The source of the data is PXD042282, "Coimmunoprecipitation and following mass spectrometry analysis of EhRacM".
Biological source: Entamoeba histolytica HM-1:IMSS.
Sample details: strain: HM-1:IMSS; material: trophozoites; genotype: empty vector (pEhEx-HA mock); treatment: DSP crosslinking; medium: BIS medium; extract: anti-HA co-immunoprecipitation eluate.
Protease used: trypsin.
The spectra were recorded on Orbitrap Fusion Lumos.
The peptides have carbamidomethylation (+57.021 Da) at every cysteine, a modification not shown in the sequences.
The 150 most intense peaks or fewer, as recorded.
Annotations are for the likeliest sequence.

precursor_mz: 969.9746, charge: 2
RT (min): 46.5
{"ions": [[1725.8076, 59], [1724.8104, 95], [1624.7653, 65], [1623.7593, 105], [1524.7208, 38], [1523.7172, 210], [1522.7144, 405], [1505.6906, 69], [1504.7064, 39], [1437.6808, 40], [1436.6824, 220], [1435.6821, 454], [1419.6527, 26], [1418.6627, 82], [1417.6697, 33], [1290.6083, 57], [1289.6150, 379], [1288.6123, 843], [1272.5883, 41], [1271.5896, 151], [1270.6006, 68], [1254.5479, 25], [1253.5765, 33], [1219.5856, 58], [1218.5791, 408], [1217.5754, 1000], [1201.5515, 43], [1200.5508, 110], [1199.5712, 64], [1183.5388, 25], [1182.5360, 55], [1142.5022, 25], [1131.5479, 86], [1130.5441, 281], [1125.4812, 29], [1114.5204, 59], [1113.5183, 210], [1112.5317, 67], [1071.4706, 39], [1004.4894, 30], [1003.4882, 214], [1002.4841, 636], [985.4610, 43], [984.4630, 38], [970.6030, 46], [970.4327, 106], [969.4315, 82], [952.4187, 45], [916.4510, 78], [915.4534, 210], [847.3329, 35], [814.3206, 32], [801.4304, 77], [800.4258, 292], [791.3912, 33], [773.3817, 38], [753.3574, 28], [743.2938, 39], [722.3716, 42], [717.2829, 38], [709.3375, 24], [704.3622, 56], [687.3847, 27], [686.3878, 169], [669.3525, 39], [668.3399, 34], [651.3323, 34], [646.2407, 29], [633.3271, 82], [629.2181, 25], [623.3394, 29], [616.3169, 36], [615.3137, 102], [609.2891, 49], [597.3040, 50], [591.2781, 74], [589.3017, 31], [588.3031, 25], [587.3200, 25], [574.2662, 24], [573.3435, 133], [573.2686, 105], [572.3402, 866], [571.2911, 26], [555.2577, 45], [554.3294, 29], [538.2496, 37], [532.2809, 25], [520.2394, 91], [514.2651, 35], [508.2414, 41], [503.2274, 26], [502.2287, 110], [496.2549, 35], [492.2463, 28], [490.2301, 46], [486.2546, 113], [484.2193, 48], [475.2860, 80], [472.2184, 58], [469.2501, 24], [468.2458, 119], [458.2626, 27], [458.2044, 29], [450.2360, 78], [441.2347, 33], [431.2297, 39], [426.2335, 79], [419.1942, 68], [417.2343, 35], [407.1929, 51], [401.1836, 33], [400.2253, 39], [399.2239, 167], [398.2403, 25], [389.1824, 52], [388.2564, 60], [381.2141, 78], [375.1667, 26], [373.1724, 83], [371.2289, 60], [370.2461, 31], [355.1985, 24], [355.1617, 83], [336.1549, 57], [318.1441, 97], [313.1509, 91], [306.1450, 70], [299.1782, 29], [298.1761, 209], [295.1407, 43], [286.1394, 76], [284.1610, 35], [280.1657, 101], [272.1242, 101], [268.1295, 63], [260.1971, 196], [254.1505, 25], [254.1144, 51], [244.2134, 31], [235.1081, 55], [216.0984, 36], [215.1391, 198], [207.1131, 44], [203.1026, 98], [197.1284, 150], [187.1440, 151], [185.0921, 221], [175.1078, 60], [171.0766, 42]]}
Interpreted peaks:
* 260.1971 = y2 +IK
* 388.2564 = y3 +Q
* 475.2860 = y4 +S
* 572.3402 = y5 +P
* 686.3878 = y6 +N
* 800.4258 = y7 +N
* 915.4534 = y8 +D
* 1002.4841 = y9 +S
* 1130.5441 = y10 +Q
* 1217.5754 = y11 +S
* 609.2891 = y11(2+)
* 1288.6123 = y12 +A
* 1435.6821 = y13 +F
* 1522.7144 = y14 +S
* 1623.7593 = y15 +T
* 1724.8104 = y16 +T
* 215.1391 = b2 +IT
* 417.2343 = b4 +TT
* 651.3323 = b6 +SF
* 722.3716 = b7 +A
* 370.2461 = y3-H2O
* 371.2289 = y3-NH3
* 458.2626 = y4-NH3
* 554.3294 = y5-H2O
* 669.3525 = y6-NH3
* 985.4610 = y9-NH3
* 1112.5317 = y10-H2O
* 1113.5183 = y10-NH3
* 1199.5712 = y11-H2O
* 1200.5508 = y11-NH3
* 1270.6006 = y12-H2O
* 1271.5896 = y12-NH3
* 1417.6697 = y13-H2O
* 1418.6627 = y13-NH3
* 709.3375 = y13-H2O(2+)
* 1504.7064 = y14-H2O
* 1505.6906 = y14-NH3
* 197.1284 = b2-H2O
* 298.1761 = b3-H2O
* 399.2239 = b4-H2O
* 486.2546 = b5-H2O
* 633.3271 = b6-H2O
* 704.3622 = b7-H2O
* 791.3912 = b8-H2O
* 187.1440 = a2
* 623.3394 = a6
* 175.1078 = internal-TT-CO
* 185.0921 = internal-PS
* 203.1026 = internal-TT
* 207.1131 = internal-SF-CO
* 216.0984 = internal-SQ
* 235.1081 = internal-SF
* 295.1407 = internal-PSQ-H2O
* 306.1450 = internal-SFA
* 313.1509 = internal-PSQ
* 318.1441 = internal-TSF-H2O
* 336.1549 = internal-TSF
* 407.1929 = internal-TSFA
* 426.2335 = internal-PSQI
* 299.1782 = b3-H2O iso1
* 400.2253 = b4-H2O iso1
* 573.3435 = y5 iso1
* 687.3847 = y6 iso1
* 801.4304 = y7 iso1
* 916.4510 = y8 iso1
* 1003.4882 = y9 iso1
* 1004.4894 = y9 iso2
* 1114.5204 = y10-NH3 iso1
* 1131.5479 = y10 iso1
* 1201.5515 = y11-NH3 iso1
* 1218.5791 = y11 iso1
* 1219.5856 = y11 iso2
* 1272.5883 = y12-NH3 iso1
* 1289.6150 = y12 iso1
* 1290.6083 = y12 iso2
* 1436.6824 = y13 iso1
* 1437.6808 = y13 iso2
* 1523.7172 = y14 iso1
* 1524.7208 = y14 iso2
* 1624.7653 = y15 iso1
* 1725.8076 = y16 iso1
Proposed sequence: ITTTSFASQSDNNPSQIK (confidence 99%)
Mods: none; Formula: C81H131N23O32; Calculated monoisotopic mass: 1937.9330 Da; Precursor error: +0.8 ppm; Matched intensity: 78%; Bond coverage: 15 of 17; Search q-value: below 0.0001; Protein: AP5B1 C-terminal domain-containing protein (EHI_023480, C4LUQ7); Species: Entamoeba histolytica; Observed mass: 1937.935 Da; Residues the ladder does not order: I1-T2, I17-K18